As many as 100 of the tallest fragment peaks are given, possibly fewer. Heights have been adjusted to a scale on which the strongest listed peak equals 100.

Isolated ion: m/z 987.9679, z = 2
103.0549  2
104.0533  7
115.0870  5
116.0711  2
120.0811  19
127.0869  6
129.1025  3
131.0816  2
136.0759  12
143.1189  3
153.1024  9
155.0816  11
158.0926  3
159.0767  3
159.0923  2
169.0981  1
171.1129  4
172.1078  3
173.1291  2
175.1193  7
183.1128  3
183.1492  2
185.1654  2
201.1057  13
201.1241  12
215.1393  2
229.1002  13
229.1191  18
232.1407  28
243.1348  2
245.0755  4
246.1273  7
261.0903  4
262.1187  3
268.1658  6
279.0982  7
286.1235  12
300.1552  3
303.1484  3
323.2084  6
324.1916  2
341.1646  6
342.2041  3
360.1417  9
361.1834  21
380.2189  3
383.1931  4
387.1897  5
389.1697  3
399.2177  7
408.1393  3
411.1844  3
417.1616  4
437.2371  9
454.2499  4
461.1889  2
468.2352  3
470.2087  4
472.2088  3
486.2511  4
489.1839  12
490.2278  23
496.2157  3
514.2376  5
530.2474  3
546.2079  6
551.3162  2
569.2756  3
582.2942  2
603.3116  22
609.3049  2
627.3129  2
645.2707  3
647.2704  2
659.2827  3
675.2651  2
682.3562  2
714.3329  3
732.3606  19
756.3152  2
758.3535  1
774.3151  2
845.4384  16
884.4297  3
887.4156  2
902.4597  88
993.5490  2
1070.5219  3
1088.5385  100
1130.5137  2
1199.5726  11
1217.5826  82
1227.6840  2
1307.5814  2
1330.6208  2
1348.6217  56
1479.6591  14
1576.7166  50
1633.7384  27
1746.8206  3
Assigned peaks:
104.0533	immonium M
127.0869	int. GP-CO
143.1189	int. LG-CO
155.0816	int. GP
158.0926	y1-NH3
159.0923	immonium W
171.1129	int. LG
175.1193	y1
201.1057	int. PM-CO
201.1241	a2
215.1393	int. LE-CO
229.1002	int. PM
229.1191	b2
232.1407	y2
243.1348	int. LE
261.0903	int. ME
268.1658	int. LGP
286.1235	int. GPM
300.1552	int. GLE
324.1916	b3-H2O
342.2041	b3
360.1417	int. PMM
361.1834	y3
383.1931	int. DLGP
417.1616	int. GPMM
489.1839	int. PMME
490.2278	y4
603.3116	y5
627.3129	b6
675.2651	int. PMMEW
732.3606	y6
758.3535	b7
845.4384	y7
902.4597	y8
1070.5219	y9-H2O
1088.5385	y9
1130.5137	b10
1199.5726	y10-H2O
1217.5826	y10
1330.6208	y11-H2O
1348.6217	y11
1479.6591	y12
1576.7166	y13
1633.7384	y14
1746.8206	y15
Proposed peptide: IDLGPMMEWGLEIEEGR
Confidence: 99%
Calculated mass: 1973.9227 Da
Matched intensity: 78%
Backbone bonds with an ion: 15 of 16
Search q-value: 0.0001
Source protein: Ferredoxin--NADP reductase 1 (ycgT, O31475)
Protein's organism: Bacillus subtilis
Measured neutral mass: 1973.921 Da

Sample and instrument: Derived from Bacillus subtilis subsp. subtilis str. 168. Sample conditions: strain: 168. The enzyme used for digestion was trypsin. Acquired on Q Exactive.